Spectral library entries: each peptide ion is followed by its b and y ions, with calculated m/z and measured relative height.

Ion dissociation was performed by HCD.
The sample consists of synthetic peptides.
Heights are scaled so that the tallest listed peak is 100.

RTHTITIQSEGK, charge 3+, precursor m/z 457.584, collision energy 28
"147.113","5" (y1)
"198.111","9" (b3 2+)
"204.134","19" (y2)
"248.635","51" (b4 2+)
"305.177","20" (b5 2+)
"331.179","2" (y6 2+)
"333.177","4" (y3)
"355.701","26" (b6 2+)
"381.703","1" (y7 2+)
"395.215","31" (b3)
"412.243","1" (b7 2+)
"420.209","27" (y4)
"476.272","8" (b8 2+)
"496.263","36" (b4)
"519.788","4" (b9 2+)
"548.267","33" (y5)
"557.299","6" (y10 2+)
"609.347","12" (b5)
"661.352","28" (y6)
"710.394","13" (b6)
"762.399","100" (y7)
"823.478","5" (b7)
"875.483","12" (y8)
"951.537","2" (b8)

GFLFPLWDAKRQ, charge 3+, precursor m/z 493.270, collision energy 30
"147.076","3" (y1)
"205.097","18" (b2)
"251.658","3" (y4 2+)
"303.178","3" (y2)
"318.181","10" (b3)
"402.212","7" (y6 2+)
"431.272","2" (y3)
"458.754","8" (y7 2+)
"502.310","9" (y4)
"507.280","100" (y8 2+)
"580.814","38" (y9 2+)
"617.337","12" (y5)
"637.356","8" (y10 2+)
"803.416","29" (y6)
"916.500","11" (y7)
"1013.553","13" (y8)

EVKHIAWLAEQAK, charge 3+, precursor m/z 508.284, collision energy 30
"147.113","10" (y1)
"218.150","9" (y2)
"229.118","1" (b2)
"247.640","1" (b4 2+)
"304.182","5" (b5 2+)
"330.190","5" (y6 2+)
"339.700","1" (b6 2+)
"346.208","12" (y3)
"423.229","7" (y7 2+)
"432.740","4" (b7 2+)
"475.251","19" (y4)
"489.282","5" (b8 2+)
"494.272","12" (b4)
"546.288","100" (y5)
"583.819","5" (y10 2+)
"607.356","5" (b5)
"647.867","5" (y11 2+)
"659.372","65" (y6)
"678.393","13" (b6)
"845.452","40" (y7)
"864.473","6" (b7)
"916.489","12" (y8)
"1029.573","1" (y9)